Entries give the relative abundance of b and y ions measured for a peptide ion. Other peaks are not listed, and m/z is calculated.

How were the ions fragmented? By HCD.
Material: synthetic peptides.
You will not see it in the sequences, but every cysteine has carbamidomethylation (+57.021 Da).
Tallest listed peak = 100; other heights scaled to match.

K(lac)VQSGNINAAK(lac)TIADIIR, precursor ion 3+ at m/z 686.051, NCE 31
175.1190 21 y1
286.6556 1 b5^2+
288.2030 9 y2
300.1918 18 b2
343.6770 2 b6^2+
350.7213 2 y6^2+
400.2191 11 b7^2+
401.2871 22 y3
428.2504 14 b3
457.2405 12 b8^2+
492.7591 27 b9^2+
501.3031 12 y8^2+
515.2824 7 b4
516.3140 25 y4
528.2776 1 b10^2+
536.8217 2 y9^2+
572.3038 2 b5
572.3402 1 y10^2+
587.3511 51 y5
628.3357 4 b11^2+
629.3617 1 y11^2+
678.8595 2 b12^2+
686.3468 61 b6
700.4352 45 y6
770.9201 1 b14^2+
771.4359 3 y14^2+
799.4308 21 b7
801.4828 100 y7
828.4336 2 b15^2+
878.9813 1 y16^2+
913.4738 6 b8
941.5176 1 b17^2+
984.5109 8 b9
1001.5990 40 y8
1055.5480 16 b10
1072.6361 37 y9
1143.6732 10 y10
1255.6641 1 b11
1257.7162 4 y11
1356.7118 1 b12
1541.8646 1 y14

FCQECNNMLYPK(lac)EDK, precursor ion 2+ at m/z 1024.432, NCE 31
147.1128 4 y1
262.1397 9 y2
391.1823 6 y3
591.2985 7 y4
605.2946 2 y9^2+
688.3512 100 y5
742.3314 1 y11^2+
851.4146 28 y6
893.8653 1 b13^2+
950.8973 1 y14^2+
951.3788 1 b14^2+
953.3240 1 b7
964.4986 11 y7
1095.5391 4 y8
1197.4486 1 b9
1209.5820 3 y9
1323.6249 2 y10
1457.5647 2 b11

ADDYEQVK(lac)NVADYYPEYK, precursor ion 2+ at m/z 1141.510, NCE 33
147.1128 6 y1
187.0713 6 b2
302.0983 30 b3
310.1761 34 y2
465.1616 7 b4
536.2715 100 y4
594.2042 6 b5
699.3348 19 y5
722.2628 8 b6
821.3312 9 b7
862.3981 15 y6
977.4251 9 y7
1021.4473 4 b8
1048.4622 15 y8
1048.4784 15 y16^2+
1147.5306 8 y9
1261.5735 14 y10
1420.6227 4 b12
1461.6897 16 y11
1560.7581 7 y12

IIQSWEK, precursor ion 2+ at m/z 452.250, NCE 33
147.1128 83 y1
227.1754 38 b2
276.1554 36 y2
462.2347 61 y3
549.2667 87 y4
677.3253 100 y5
790.4094 77 y6

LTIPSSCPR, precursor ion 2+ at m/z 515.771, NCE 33
175.1190 2 y1
215.1390 13 b2
272.1717 2 y2
352.1632 32 y6^2+
408.7053 2 y7^2+
432.2024 1 y3
519.2344 6 y4
606.2664 14 y5
703.3192 100 y6
816.4033 9 y7
917.4509 4 y8

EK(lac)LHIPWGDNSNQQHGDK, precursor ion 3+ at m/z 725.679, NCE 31
147.1128 100 y1
222.1286 1 b3^2+
228.6137 2 y4^2+
262.1397 3 y2
319.1612 20 y3
330.1660 19 b2
413.6937 8 y7^2+
443.2500 21 b3
456.2201 20 y4
457.2097 24 y8^2+
488.7662 11 b7^2+
574.7904 2 b9^2+
580.3090 32 b4
584.2787 7 y5
600.2554 4 y11^2+
675.3279 7 b11^2+
693.2951 16 y12^2+
693.3930 48 b5
712.3373 3 y6
741.8215 29 y13^2+
790.4457 3 b6
798.3635 1 y14^2+
826.3802 16 y7
913.4122 15 y8
923.4350 5 y16^2+
976.5251 72 b7
1014.9615 1 b17^2+
1027.4552 9 y9
1148.5735 3 b9
1199.5035 19 y11
1262.6165 2 b10
1349.6484 1 b11
1385.5829 10 y12
1482.6356 9 y13
1591.7500 5 b13

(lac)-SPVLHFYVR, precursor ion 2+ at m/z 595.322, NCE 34
160.0604 3 b1
175.1190 24 y1
257.1132 48 b2
274.1874 4 y2
356.1816 36 b3
361.1927 27 y5^2+
417.7347 18 y6^2+
437.2507 16 y3
467.2689 4 y7^2+
469.2657 4 b4
515.7953 36 y8^2+
584.3191 53 y4
606.3246 6 b5
721.3780 100 y5
753.3930 2 b6
834.4621 81 y6
916.4564 1 b7
933.5305 26 y7
1015.5247 1 b8
1030.5833 12 y8

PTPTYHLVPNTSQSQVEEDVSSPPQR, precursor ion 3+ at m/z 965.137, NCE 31
175.1190 16 y1
199.1077 19 b2
249.1452 1 y4^2+
303.1775 1 y2
397.2082 1 b4
400.2303 12 y3
497.2831 100 y4
560.2715 4 b5
584.3151 14 y5
611.3168 6 b11^2+
654.8328 3 b12^2+
671.3471 28 y6
697.3304 11 b6
718.8621 7 b13^2+
770.4155 30 y7
793.3763 2 y14^2+
810.4145 20 b7
826.4073 9 b15^2+
836.8923 5 y15^2+
885.4424 21 y8
909.4828 53 b8
944.4376 9 y17^2+
992.9640 8 y18^2+
1004.9842 3 b18^2+
1014.4850 17 y9
1120.5786 4 b10
1143.5277 52 y10
1221.6262 1 b11
1242.5961 23 y11
1249.1013 1 y22^2+
1308.6583 4 b12
1348.1515 1 y24^2+
1370.6547 7 y12
1436.7168 8 b13
1672.7773 2 y15

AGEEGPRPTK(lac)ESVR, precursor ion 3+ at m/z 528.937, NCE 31
129.0659 41 b2
175.1190 50 y1
258.1085 21 b3
274.1874 6 y2
361.2194 9 y3
396.2165 1 y6^2+
444.7429 4 y7^2+
448.2170 11 b9^2+
490.2620 6 y4
522.7935 3 y8^2+
571.3198 50 y9^2+
599.8306 100 y10^2+
664.3519 77 y11^2+
690.3781 1 y5
728.8732 33 y12^2+
757.3839 59 y13^2+
791.4258 1 y6
888.4785 5 y7

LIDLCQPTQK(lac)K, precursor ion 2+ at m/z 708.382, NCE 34
147.1128 11 y1
227.1754 30 b2
342.2024 69 b3
347.2289 24 y2
455.2864 3 b4
475.2875 11 y3
576.3351 7 y4
673.3879 100 y5
801.4465 5 y6
1069.5347 2 b9

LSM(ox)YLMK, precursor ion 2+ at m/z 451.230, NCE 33
147.1128 100 y1
201.1234 53 b2
278.1533 20 y2
391.2374 17 y3
554.3007 23 y4
788.3681 98 y6